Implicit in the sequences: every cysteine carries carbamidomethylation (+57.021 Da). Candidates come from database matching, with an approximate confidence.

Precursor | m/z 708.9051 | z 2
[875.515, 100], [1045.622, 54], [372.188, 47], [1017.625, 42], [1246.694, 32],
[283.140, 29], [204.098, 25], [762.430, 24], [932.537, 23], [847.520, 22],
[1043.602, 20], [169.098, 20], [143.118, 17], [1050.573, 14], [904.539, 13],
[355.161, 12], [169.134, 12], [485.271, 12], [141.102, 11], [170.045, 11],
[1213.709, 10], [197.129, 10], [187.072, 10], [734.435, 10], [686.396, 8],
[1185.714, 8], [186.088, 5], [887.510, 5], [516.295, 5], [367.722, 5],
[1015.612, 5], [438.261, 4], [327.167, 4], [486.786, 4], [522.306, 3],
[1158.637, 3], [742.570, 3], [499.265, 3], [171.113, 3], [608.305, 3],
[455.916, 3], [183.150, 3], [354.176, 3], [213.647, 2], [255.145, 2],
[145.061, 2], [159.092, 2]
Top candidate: GIPVYRFVLPANA
ID confidence: 0.99
Next best: n/a
Mods: none; Formula: C68H105N17O16; Calculated mass: 1415.7925 Da; Mass error: +2.2 ppm; Explained intensity: 68%; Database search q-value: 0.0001; Observed mass: 1415.796 Da; Stretches of unproven order: G1-I2, P3-V4, F7-V8, P10-A11, N12-A13
Annotated peaks:
141.10	int(PA-CO)
143.12	a2
169.10	int(PA)
169.13	int(PV-CO)
171.11	b2
186.09	y2-H2O
187.07	y2-NH3
197.13	int(PV)
204.10	y2
283.14	int(PAN)
354.18	y4-H2O
355.16	y4-NH3
372.19	y4
485.27	y5
516.30	int(PVYR)
686.40	b6
762.43	int(PVYRFV)
887.51	y8
904.54	a8
932.54	b8
1017.63	a9
1045.62	b9
1050.57	y9
1185.71	a11
1213.71	b11
1246.69	y11

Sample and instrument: Protease treatment was omitted before the peptides were measured. Mass spectrometer: Q Exactive.